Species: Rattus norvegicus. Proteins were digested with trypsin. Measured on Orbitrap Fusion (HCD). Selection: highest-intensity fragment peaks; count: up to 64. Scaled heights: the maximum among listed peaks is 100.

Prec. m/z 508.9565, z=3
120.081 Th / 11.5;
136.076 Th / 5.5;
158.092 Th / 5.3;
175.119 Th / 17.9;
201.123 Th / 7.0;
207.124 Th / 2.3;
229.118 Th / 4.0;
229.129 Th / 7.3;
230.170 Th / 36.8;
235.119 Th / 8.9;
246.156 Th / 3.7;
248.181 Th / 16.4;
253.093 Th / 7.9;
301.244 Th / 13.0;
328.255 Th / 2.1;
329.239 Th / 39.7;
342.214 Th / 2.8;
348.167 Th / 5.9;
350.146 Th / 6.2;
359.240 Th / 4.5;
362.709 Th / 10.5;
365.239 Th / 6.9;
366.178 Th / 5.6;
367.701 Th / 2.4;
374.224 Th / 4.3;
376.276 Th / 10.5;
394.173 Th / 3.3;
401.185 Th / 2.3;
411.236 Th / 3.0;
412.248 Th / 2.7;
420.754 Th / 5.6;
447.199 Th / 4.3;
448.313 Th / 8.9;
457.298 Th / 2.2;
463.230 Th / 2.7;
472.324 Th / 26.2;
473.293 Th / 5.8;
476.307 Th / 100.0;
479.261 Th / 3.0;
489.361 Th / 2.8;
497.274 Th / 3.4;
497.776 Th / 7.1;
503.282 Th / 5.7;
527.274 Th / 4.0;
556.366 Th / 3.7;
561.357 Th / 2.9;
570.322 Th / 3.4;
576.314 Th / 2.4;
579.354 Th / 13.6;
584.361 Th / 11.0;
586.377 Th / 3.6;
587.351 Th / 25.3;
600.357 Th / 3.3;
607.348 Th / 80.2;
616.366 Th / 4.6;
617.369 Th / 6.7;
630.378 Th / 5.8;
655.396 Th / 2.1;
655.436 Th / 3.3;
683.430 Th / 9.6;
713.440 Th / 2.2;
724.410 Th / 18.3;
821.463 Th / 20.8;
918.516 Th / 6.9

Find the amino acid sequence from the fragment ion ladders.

Charge 3+ and m/z 508.9565 put the neutral mass of the precursor at 1523.848 Da.

y series | from C-terminus | start H2O + H+ (19.018):
y1 175.119: +156.101 = R
y2 246.156: +71.037 = A
y3 359.240: +113.084 = L/I
y4 472.324: +113.084 = L/I
y5 587.351: +115.027 = D
y6 724.410: +137.059 = H
y7 821.463: +97.053 = P
y8 918.516: +97.053 = P
From the final y ion to the whole peptide (MH+): 606.34 = a gap of unknown composition

Take a proton (1.007) as the start and read the b series from the N-terminus:
b1 329.239: +328.232 = V with the terminal +229.16
b2 476.307: +147.068 = F
b3 607.348: +131.041 = M

Match = (tmt)-VFMPPHDLLAR, mass (calc.) = 1523.849 Da. The masses do not tell L from I, so that choice is not read from the ladders.

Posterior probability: 99%
Fragment ions:
m/z 476.307: b2
m/z 607.348: b3
m/z 329.239: b1
m/z 230.170: intact tag
m/z 472.324: y4
m/z 587.351: y5
m/z 821.463: y7
m/z 724.410: y6
m/z 175.119: y1
m/z 579.354: a3
m/z 301.244: a1
m/z 120.081: immonium F
m/z 362.709: y6 2+
m/z 235.119: internal-PH
m/z 448.313: a2
m/z 253.093: internal-HD
m/z 229.129: y2-NH3
m/z 201.123: internal-DL-CO
m/z 918.516: y8
m/z 350.146: internal-PHD
m/z 503.282: precursor-NH3 3+
m/z 366.178: internal-HDL
m/z 158.092: y1-NH3
m/z 359.240: y3
m/z 447.199: internal-PPHD
m/z 527.274: b7 2+
m/z 229.118: internal-DL
m/z 246.156: y2
m/z 570.322: y5-NH3
m/z 411.236: y7 2+
m/z 479.261: internal-HDLL
m/z 342.214: y3-NH3
m/z 463.230: internal-PHDL
m/z 576.314: internal-PHDLL
m/z 207.124: internal-PH-CO